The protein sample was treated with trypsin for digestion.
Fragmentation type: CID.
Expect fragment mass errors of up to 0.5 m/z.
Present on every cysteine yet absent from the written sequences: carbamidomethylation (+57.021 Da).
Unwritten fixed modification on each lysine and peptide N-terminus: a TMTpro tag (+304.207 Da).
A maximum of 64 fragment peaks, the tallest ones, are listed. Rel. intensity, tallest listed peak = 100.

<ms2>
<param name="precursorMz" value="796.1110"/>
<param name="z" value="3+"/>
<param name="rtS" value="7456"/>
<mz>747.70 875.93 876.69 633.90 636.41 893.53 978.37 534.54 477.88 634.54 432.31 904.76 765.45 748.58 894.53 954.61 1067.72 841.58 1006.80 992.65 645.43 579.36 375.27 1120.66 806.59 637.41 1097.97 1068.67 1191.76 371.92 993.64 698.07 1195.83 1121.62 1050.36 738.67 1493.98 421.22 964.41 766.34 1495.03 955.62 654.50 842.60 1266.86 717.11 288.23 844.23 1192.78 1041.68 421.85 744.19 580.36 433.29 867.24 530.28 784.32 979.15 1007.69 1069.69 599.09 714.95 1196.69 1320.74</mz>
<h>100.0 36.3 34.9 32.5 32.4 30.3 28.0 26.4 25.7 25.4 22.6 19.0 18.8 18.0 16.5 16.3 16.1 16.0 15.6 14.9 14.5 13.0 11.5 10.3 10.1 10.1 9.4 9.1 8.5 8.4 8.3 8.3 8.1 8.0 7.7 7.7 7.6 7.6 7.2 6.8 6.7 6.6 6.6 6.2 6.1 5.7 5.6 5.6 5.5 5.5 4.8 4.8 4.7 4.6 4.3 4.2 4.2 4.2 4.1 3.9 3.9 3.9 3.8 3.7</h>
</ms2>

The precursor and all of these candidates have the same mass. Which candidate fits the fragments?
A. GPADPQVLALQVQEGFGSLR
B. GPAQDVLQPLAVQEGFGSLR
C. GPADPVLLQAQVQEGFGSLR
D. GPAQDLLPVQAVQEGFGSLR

Option C.

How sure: almost certain, 99%
Peak annotations:
- y2, 288.23
- y3, 375.27
- y4, 432.31
- y5, 579.36
- y6, 636.41
- y7, 765.45
- y8, 893.53
- y9, 992.65
- y10, 1120.66
- y11, 1191.76
- y13^2, 717.11
- b3, 530.28
- b4, 645.43
- b5^2, 371.92
- b6, 841.58
- b7, 954.61
- b7^2, 477.88
- b8, 1067.72
- b8^2, 534.54
- b9, 1195.83
- b10, 1266.86
- b10^2, 633.90
- b11^2, 698.07
- b12, 1493.98
- b12^2, 747.70
- b14^2, 875.93
- b15^2, 904.76
- b16^2, 978.37
- b17^2, 1006.80
- b18^2, 1050.36
- b12-H2O^2, 738.67
- b14-H2O^2, 867.24
- y4 13C, 433.29
- y5 13C, 580.36
- y6 13C, 637.41
- y7 13C, 766.34
- b6 13C, 842.60
- y8 13C, 894.53
- y9 13C, 993.64
- b8 13C, 1068.67
- y10 13C, 1121.62
- y11 13C, 1192.78
- b9 13C, 1196.69
- b12 13C, 1495.03